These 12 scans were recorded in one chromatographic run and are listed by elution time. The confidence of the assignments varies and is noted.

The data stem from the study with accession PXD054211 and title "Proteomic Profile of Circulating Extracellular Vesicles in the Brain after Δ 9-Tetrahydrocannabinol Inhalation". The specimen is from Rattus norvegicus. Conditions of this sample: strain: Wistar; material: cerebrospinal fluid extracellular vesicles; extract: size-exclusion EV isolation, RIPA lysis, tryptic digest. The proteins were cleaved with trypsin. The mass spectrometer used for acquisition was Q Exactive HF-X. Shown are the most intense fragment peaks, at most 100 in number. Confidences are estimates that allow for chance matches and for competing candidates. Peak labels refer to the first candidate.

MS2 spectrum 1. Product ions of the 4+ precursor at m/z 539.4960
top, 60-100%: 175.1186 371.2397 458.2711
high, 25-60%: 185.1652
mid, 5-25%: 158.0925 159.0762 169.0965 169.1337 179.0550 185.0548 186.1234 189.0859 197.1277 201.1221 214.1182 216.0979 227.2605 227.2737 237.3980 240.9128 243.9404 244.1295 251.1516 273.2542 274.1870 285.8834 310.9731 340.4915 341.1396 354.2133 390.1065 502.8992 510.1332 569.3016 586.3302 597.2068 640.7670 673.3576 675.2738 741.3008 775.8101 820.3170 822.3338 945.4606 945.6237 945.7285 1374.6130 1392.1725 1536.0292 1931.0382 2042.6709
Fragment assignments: 175.12 (y1 +R); 274.19 (y2 +V); 371.24 (y3 +P); 186.12 (y3²⁺); 458.27 (y4 +S); 586.33 (y5 +Q); 673.36 (y6 +S); 214.12 (b2 +VN); 640.77 (b11²⁺); 741.30 (b13²⁺ +SN); 158.09 (y1-NH3); 354.21 (y3-NH3); 569.30 (y5-NH3); 675.27 (b12-H2O²⁺); 775.81 (b14-H2O²⁺); 169.13 (int. PV-CO); 197.13 (int. PV); 216.10 (int. SQ); 390.11 (int. NC[Carbamidomethyl]D)
Hits:
1. VNC[Carbamidomethyl]DHGPRPSC[Carbamidomethyl]SNSQSPVR isolated at M+1 (prob. 0.90)
Explained intensity: 61%
Bond coverage: 8 of 18
Residues the ladder does not order: V1-N2, C3-C11, S12-N13

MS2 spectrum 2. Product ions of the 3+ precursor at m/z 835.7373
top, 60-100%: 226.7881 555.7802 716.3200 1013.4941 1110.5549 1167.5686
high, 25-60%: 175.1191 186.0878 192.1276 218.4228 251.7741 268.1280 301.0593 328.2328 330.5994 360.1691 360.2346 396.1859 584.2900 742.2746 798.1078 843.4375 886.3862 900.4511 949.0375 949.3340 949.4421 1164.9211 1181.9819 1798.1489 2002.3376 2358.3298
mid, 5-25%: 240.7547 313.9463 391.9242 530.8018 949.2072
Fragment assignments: 175.12 (y1 +R); 360.23 (y3 +GK); 843.44 (y8); 900.45 (y9 +G); 1013.49 (y10 +P[Oxidation]); 1110.55 (y11 +P); 555.78 (y11²⁺); 1167.57 (y12 +G); 584.29 (y12²⁺); 716.32 (b8); 886.39 (b10 +P[Oxidation]G); 186.09 (int. QG); 268.13 (int. P[Oxidation]GP); 396.19 (int. QGPP[Oxidation])
Hits:
1. GDTGAKGEP[Oxidation]GPAGVQGPP[Oxidation]GPAGEEGKR (prob. 0.40)

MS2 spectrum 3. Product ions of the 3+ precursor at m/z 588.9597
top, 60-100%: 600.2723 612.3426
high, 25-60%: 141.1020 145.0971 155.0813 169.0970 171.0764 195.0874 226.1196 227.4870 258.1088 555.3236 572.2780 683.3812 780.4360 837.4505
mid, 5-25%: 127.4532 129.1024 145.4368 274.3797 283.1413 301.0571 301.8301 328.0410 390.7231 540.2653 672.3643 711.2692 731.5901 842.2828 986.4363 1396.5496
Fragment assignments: 555.32 (y5); 612.34 (y6 +G); 683.38 (y7 +A); 780.44 (y8 +P); 390.72 (y8²⁺); 837.45 (y9 +G); 600.27 (b6); 572.28 (a6); 226.12 (int. AGP); 258.11 (int. GSP[Oxidation]); 283.14 (int. GPAG)
Hits:
1. RGSP[Oxidation]GEP[Oxidation]GSAGPAGPP[Oxidation]GLR (prob. 0.35)

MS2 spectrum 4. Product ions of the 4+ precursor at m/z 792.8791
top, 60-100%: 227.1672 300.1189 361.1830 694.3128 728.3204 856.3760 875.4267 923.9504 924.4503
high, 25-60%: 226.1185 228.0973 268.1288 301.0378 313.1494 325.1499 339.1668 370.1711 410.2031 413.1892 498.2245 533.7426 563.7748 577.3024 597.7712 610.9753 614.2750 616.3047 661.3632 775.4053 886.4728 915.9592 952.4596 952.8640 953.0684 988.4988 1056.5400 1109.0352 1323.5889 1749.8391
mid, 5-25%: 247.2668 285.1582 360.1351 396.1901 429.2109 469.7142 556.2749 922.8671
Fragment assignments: 361.18 (y3 +GER); 886.47 (y8); 1056.54 (y10 +P[Oxidation]G); 577.30 (y11²⁺ +P); 1749.84 (y19); 875.43 (y19²⁺); 923.95 (y20²⁺ +P); 616.30 (y20³⁺); 952.46 (y21²⁺ +G); 556.27 (b6); 856.38 (b10); 533.74 (b12²⁺ +PP[Oxidation]); 597.77 (b14²⁺ +GA); 226.12 (int. AGP); 228.10 (int. P[Oxidation]GG); 268.13 (int. GPP[Oxidation]); 300.12 (int. P[Oxidation]GE); 313.15 (int. P[Oxidation]GAA); 325.15 (int. GGPP[Oxidation]); 339.17 (int. PP[Oxidation]GA); 370.17 (int. P[Oxidation]GAAG); 410.20 (int. PP[Oxidation]GAA); 614.28 (int. P[Oxidation]GEKGE); 924.45 (y20²⁺ M+1)
Hits:
1. GAP[Oxidation]GEKGEGGPP[Oxidation]GAAGPP[Oxidation]GGSGPAGPP[Oxidation]GP[Oxidation]QGVKGER (prob. 0.35)

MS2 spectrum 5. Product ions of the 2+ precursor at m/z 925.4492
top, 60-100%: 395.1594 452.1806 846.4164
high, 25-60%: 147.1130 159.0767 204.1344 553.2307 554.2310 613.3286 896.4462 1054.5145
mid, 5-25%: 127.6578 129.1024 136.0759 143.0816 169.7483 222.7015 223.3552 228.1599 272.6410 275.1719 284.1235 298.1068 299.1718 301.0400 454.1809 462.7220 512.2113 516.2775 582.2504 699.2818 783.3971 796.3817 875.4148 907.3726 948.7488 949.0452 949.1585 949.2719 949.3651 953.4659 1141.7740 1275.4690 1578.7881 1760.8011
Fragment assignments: 147.11 (y1 +K); 204.13 (y2 +G); 275.17 (y3 +A); 516.28 (y6 +P[Oxidation]GA); 613.33 (y7 +P); 783.40 (y9 +P[Oxidation]G); 896.45 (y10 +P[Oxidation]); 953.47 (y11 +G); 1054.51 (y12 +T); 1578.79 (y18); 846.42 (y19²⁺ +P[Oxidation]); 159.08 (b2 +TG); 796.38 (b9); 129.10 (y1-H2O); 284.12 (int. GP[Oxidation]P[Oxidation])
Hits:
1. TGP[Oxidation]P[Oxidation]GPSGITGP[Oxidation]P[Oxidation]GPP[Oxidation]GAAGK (prob. 0.55)
2. TGPP[Oxidation]GP[Oxidation]SGITGP[Oxidation]P[Oxidation]GPP[Oxidation]GAAGK (prob. 0.15)
The site of the modification is ambiguous.

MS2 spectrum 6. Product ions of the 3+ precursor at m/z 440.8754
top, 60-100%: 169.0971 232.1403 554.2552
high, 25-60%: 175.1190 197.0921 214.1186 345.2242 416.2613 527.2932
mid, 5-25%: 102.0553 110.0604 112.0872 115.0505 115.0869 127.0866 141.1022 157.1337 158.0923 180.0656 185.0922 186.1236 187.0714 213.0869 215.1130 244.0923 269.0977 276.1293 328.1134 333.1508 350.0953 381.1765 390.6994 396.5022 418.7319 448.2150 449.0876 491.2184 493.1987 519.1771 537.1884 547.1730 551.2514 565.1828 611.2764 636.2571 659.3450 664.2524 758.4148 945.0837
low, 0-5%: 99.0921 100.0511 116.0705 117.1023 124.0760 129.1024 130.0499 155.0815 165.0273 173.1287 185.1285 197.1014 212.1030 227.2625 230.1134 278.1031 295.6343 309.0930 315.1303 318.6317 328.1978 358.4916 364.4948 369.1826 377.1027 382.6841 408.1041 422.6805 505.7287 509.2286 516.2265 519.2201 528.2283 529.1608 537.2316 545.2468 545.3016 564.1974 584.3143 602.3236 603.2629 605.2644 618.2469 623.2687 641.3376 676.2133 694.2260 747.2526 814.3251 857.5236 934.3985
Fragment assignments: 175.12 (y1 +R); 232.14 (y2 +G); 345.22 (y3 +L); 416.26 (y4 +A); 545.30 (y5 +E); 602.32 (y6 +G); 659.35 (y7 +G); 758.41 (y8 +V); 448.22 (y9²⁺ +D[Cation:Na]); 505.73 (y10²⁺ +D); 554.26 (y11²⁺ +P); 611.28 (y12²⁺ +N); 214.12 (b2 +VN); 158.09 (y1-NH3); 215.11 (y2-NH3); 328.20 (y3-NH3); 527.29 (y5-H2O); 584.31 (y6-H2O); 641.34 (y7-H2O); 545.25 (y11-H2O²⁺); 197.09 (b2-NH3); 186.12 (a2); 115.05 (int. GG); 157.13 (int. AL-CO); 185.09 (int. PD-CO); 185.13 (int. AL); 187.07 (int. GE); 212.10 (int. NP); 213.09 (int. PD); 244.09 (int. GGE); 315.13 (int. GGEA); 350.10 (int. PDD[Cation:Na]); 102.06 (imm E); 112.09 (imm R-NH3)
Hits:
1. VNPDDVGGEALGR + a sodium ion in place of a proton (+21.982 Da) (site open) (prob. 0.90)

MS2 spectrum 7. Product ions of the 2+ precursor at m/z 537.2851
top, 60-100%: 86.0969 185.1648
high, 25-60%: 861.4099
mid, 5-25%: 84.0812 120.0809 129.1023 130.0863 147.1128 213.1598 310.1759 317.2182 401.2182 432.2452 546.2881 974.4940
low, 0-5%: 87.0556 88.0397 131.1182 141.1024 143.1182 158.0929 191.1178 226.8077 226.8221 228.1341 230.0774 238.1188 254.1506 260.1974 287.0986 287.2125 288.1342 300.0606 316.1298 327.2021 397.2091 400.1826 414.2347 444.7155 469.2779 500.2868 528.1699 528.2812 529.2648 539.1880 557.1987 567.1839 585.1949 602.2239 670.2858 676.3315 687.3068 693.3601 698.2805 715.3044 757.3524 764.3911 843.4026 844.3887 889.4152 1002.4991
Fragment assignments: 147.11 (y1 +K); 260.20 (y2 +L); 317.22 (y3 +G); 432.25 (y4 +D); 546.29 (y5 +N); 693.36 (y6 +F); 764.39 (y7 +A); 861.41 (y8 +N[Ammonia-loss]); 974.49 (y9 +I); 213.16 (b2 +VI); 310.18 (b3 +N[Ammonia-loss]); 528.28 (b5 +AF); 757.35 (b7 +ND); 129.10 (y1-H2O); 130.09 (y1-NH3); 414.23 (y4-H2O); 529.26 (y5-NH3); 676.33 (y6-NH3); 843.40 (y8-H2O); 844.39 (y8-NH3); 185.16 (a2); 500.29 (a5); 230.08 (int. ND); 287.10 (int. NDG); 316.13 (int. N[Ammonia-loss]AF); 400.18 (int. NDGL); 84.08 (imm K-NH3); 86.10 (imm L/I); 87.06 (imm N); 88.04 (imm D); 120.08 (imm F)
Hits:
1. VIN[Ammonia-loss]AFNDGLK (prob. 0.75)

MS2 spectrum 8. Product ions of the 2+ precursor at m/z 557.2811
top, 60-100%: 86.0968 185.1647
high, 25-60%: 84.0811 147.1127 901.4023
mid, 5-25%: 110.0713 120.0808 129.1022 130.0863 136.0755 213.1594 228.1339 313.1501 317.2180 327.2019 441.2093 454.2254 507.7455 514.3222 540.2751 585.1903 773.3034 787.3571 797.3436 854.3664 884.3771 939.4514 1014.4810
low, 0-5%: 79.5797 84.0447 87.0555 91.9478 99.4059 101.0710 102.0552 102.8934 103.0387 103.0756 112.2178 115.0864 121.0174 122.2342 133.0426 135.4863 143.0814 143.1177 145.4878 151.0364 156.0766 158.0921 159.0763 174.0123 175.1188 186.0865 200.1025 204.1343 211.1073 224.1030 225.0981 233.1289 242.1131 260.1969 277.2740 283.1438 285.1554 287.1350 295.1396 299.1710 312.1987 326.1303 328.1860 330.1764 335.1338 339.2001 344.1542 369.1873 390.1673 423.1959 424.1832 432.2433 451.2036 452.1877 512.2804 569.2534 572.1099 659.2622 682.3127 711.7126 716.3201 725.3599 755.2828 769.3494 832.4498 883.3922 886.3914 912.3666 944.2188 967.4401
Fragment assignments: 147.11 (y1 +K); 260.20 (y2 +L); 317.22 (y3 +G); 432.24 (y4 +D); 569.25 (y5 +D[Cation:Na]); 716.32 (y6 +F); 787.36 (y7 +A); 901.40 (y8 +N); 451.20 (y8²⁺); 1014.48 (y9 +I); 507.75 (y9²⁺); 213.16 (b2 +VI); 327.20 (b3 +N); 682.31 (b6 +AFD[Cation:Na]); 797.34 (b7 +D); 854.37 (b8 +G); 967.44 (b9 +L); 129.10 (y1-H2O); 130.09 (y1-NH3); 769.35 (y7-H2O); 883.39 (y8-H2O); 884.38 (y8-NH3); 185.16 (a2); 939.45 (a9); 158.09 (int. NA-CO); 186.09 (int. NA); 228.13 (int. IN); 299.17 (int. INA); 84.08 (imm K-NH3); 86.10 (imm L/I); 87.06 (imm N); 120.08 (imm F)
Hits:
1. VINAFDDGLK plus a sodium ion in place of a proton (+21.982 Da), site not determined (prob. 0.90)

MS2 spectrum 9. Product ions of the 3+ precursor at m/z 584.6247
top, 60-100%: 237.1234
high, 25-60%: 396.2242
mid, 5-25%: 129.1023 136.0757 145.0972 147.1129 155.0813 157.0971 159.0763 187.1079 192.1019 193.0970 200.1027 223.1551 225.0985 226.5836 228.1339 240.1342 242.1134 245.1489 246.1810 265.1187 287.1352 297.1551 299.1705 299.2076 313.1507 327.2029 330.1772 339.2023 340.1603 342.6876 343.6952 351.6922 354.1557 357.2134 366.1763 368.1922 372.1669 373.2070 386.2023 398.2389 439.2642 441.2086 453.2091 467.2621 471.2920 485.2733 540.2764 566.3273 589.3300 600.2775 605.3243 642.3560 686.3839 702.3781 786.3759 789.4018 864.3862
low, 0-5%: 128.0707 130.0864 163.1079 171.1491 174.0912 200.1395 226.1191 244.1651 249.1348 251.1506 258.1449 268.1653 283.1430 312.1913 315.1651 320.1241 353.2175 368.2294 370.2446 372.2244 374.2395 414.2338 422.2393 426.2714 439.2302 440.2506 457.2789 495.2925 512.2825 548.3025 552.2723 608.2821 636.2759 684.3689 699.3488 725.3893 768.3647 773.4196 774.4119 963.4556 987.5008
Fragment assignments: 147.11 (y1 +K); 246.18 (y2 +V); 374.24 (y3 +Q); 589.33 (y6 +GSA); 702.38 (y7 +P[Oxidation]); 351.69 (y7²⁺); 789.40 (y8 +S); 265.12 (b2 +TY); 636.28 (b5 +FSH); 864.39 (b7 +ID); 963.46 (b8 +V); 129.10 (y1-H2O); 130.09 (y1-NH3); 357.21 (y3-NH3); 258.14 (y5-NH3²⁺); 684.37 (y7-H2O); 342.69 (y7-H2O²⁺); 386.20 (y8-H2O²⁺); 366.18 (b6-H2O²⁺); 237.12 (a2); 608.28 (a5); 287.14 (int. SAQ); 299.17 (int. AQV); 354.16 (int. FSH-H2O); 372.17 (int. FSH); 453.21 (int. SHID); 136.08 (imm Y)
Hits:
1. TYFSHIDVSP[Oxidation]GSAQVK (prob. 0.55)

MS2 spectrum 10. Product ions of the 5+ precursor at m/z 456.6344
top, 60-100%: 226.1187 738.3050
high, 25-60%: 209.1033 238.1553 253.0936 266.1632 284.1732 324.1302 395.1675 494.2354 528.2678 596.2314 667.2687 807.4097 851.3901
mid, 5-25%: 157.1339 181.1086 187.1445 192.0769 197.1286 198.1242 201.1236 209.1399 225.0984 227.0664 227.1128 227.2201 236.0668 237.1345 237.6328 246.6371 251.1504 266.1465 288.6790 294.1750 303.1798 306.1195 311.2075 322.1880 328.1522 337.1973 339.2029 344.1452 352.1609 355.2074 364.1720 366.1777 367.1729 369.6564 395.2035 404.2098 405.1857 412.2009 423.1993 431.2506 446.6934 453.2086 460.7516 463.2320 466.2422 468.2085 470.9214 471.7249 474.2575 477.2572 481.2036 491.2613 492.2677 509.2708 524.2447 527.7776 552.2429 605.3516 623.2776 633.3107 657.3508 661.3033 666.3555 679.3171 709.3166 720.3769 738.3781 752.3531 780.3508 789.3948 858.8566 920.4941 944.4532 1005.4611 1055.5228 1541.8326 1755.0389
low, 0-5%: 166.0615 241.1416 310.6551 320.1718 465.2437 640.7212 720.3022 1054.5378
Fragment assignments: 284.17 (y2 +HK); 355.21 (y3 +A); 492.27 (y4 +H); 246.64 (y4²⁺); 605.35 (y5 +L); 303.18 (y5²⁺); 720.38 (y6 +D); 807.41 (y7 +S); 404.21 (y7²⁺); 920.49 (y8 +L); 460.75 (y8²⁺); 666.36 (y13²⁺); 1541.83 (y15 +LP); 395.17 (b4); 494.24 (b5 +V); 623.28 (b6 +E); 738.31 (b7 +D); 369.66 (b7²⁺); 851.39 (b8 +L); 1005.46 (b10 +PG); 266.16 (y2-H2O); 337.20 (y3-H2O); 474.26 (y4-H2O); 789.39 (y7-H2O); 395.20 (y7-H2O²⁺); 657.35 (y13-H2O²⁺); 367.17 (a4); 466.24 (a5); 226.12 (int. PGA); 322.19 (int. LHA); 324.13 (int. ADH); 339.20 (int. LPGA); 344.15 (int. VED); 352.16 (int. DHV); 366.18 (int. HVE); 423.20 (int. ADHV); 453.21 (int. SDLH); 481.20 (int. DHVE); 509.27 (int. PGALST[Dehydrated])
Hits:
1. AADHVEDLPGALST[Dehydrated]LSDLHAHK (prob. 0.45)
2. AADHVEDLPGALS[Dehydrated]TLSDLHAHK (prob. 0.40)
The site of the modification is ambiguous.

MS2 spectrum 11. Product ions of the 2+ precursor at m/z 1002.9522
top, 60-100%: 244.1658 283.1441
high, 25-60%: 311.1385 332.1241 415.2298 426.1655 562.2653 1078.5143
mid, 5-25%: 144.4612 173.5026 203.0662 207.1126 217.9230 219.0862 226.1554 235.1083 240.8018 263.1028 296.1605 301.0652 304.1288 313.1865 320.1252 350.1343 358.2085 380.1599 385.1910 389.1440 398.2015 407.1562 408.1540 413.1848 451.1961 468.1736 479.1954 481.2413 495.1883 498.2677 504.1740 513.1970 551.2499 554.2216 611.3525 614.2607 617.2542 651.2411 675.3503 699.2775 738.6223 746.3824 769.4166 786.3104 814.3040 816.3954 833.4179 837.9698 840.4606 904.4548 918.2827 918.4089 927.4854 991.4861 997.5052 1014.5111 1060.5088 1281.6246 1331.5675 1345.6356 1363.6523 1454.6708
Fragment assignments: 244.17 (y2 +PK); 358.21 (y3 +N); 415.23 (y4 +G); 562.27 (y5 +M[Oxidation]); 675.35 (y6 +I); 746.38 (y7 +A); 833.42 (y8 +S); 904.45 (y9 +A); 991.49 (y10 +S); 1078.51 (y11 +S); 1345.64 (y14 +GD[Dehydrated]L); 311.14 (b2 +YF); 426.17 (b3 +D); 513.20 (b4 +S); 814.30 (b7 +FGD[Dehydrated]); 226.16 (y2-H2O); 398.20 (y4-NH3); 498.27 (y5-CH4SO); 611.35 (y6-CH4SO); 769.42 (y8-CH4SO); 816.40 (y8-NH3); 840.46 (y9-CH4SO); 927.49 (y10-CH4SO); 1060.51 (y11-H2O); 408.15 (b3-H2O); 495.19 (b4-H2O); 699.28 (b6-H2O); 283.14 (a2); 786.31 (a7); 203.07 (int. DS); 207.11 (int. SF-CO); 235.11 (int. SF); 263.10 (int. FD); 332.12 (int. FDS-H2O); 350.13 (int. FDS); 389.14 (int. SFGD[Dehydrated]); 407.16 (int. DSFG)
Hits:
1. YFDSFGD[Dehydrated]LSSASAIM[Oxidation]GNPK (prob. 0.75)
2. YFDS[Dehydrated]FGDLSSASAIM[Oxidation]GNPK (prob. 0.05)
The site of the modification is ambiguous.

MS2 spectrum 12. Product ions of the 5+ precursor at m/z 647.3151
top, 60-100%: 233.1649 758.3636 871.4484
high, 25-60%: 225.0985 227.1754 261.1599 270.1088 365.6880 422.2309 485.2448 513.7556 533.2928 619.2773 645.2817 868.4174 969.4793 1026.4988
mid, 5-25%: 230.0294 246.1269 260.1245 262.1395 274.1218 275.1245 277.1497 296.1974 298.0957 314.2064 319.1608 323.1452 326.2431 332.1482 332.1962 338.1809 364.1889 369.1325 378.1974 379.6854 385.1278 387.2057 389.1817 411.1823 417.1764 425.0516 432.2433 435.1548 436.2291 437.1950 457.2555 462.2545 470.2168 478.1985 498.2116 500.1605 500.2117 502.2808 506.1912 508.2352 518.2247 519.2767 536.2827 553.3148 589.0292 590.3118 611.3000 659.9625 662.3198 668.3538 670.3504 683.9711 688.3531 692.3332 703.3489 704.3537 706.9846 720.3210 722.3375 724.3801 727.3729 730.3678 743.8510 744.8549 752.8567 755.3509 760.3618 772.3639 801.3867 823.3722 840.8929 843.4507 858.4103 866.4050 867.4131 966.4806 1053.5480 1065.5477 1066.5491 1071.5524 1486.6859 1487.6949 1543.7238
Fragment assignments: 319.16 (y2 +D[Carbamidomethyl]K); 432.24 (y3 +L); 519.28 (y4 +S); 590.31 (y5 +A); 727.37 (y6 +H); 364.19 (y6²⁺); 858.41 (y7 +M); 1026.50 (y9 +PA); 513.76 (y9²⁺); 1543.72 (y14); 772.36 (y14²⁺); 840.89 (y15²⁺ +H); 659.96 (y17³⁺ +C[Carbamidomethyl]H); 1486.69 (y26²⁺); 261.16 (b2 +FL); 485.24 (b4 +SH); 645.28 (b5 +C[Carbamidomethyl]); 323.15 (b5²⁺); 758.36 (b6 +L); 379.69 (b6²⁺); 871.45 (b7 +L); 436.23 (b7²⁺); 1071.55 (b9 +VT); 536.28 (b9²⁺); 1053.55 (b9-H2O); 233.16 (a2); 457.26 (a4); 730.37 (a6); 843.45 (a7); 270.11 (int. PGD); 296.20 (int. LVT-H2O); 314.21 (int. LVT); 326.24 (int. LLV); 338.18 (int. LSH); 369.13 (int. AC[Carbamidomethyl]H); 385.13 (int. SHC[Carbamidomethyl]); 387.21 (int. C[Carbamidomethyl]LL); 411.18 (int. HC[Carbamidomethyl]L); 417.18 (int. PGDF); 435.15 (int. C[Carbamidomethyl]HH); 437.20 (int. PAMH); 498.21 (int. LSHC[Carbamidomethyl]); 506.19 (int. AC[Carbamidomethyl]HH); 508.24 (int. PAMHA); 518.22 (int. PGDFT)
Hits:
1. FLSHC[Carbamidomethyl]LLVTLAC[Carbamidomethyl]HHPGDFTPAMHASLD[Carbamidomethyl]K (prob. 0.50)
2. FLSHC[Carbamidomethyl]LLVTLAC[Carbamidomethyl]HHPGDFTPAMH[Carbamidomethyl]ASLDK (prob. 0.15)
The site of the modification is ambiguous.